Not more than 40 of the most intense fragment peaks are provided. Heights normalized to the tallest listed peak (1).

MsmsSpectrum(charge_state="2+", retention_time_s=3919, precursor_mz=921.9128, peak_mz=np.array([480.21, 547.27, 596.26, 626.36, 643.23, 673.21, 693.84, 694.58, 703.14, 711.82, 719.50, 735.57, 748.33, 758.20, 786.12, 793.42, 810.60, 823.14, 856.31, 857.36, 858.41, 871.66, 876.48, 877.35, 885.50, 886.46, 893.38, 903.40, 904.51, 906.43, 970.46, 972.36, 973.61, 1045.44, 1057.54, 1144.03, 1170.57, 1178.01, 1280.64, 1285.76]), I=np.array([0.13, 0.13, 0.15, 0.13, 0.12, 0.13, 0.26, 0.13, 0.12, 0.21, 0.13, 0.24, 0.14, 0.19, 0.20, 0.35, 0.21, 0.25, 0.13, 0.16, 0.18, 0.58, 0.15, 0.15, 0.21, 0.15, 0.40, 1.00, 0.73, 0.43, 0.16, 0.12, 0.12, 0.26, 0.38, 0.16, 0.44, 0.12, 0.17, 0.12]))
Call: [+57.0215]-SLYHDISGDTSGDYQK, probability 60%
Neutral mass: 1841.811 Da
Peak assignments:
  970.46 y9
  1057.54 y10
  1170.57 y11
  1285.76 y12
  643.23 y12²⁺
  711.82 y13²⁺
  793.42 y14²⁺
  673.21 b5
  1045.44 b9

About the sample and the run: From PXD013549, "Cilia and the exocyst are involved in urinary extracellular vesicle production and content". Species of origin: Canis lupus familiaris. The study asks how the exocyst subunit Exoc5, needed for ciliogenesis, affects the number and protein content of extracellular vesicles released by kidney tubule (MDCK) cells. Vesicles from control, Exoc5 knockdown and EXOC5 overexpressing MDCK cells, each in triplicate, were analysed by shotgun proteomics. The sample: strain: MDCK; material: extracellular vesicles from conditioned medium; medium: MEM with 5% exosome-depleted FBS; extract: ultracentrifugation pellet, tryptic digest. Digestion was done with trypsin. MS instrument: LTQ Orbitrap Elite. Expect fragment mass errors of up to 0.5 m/z.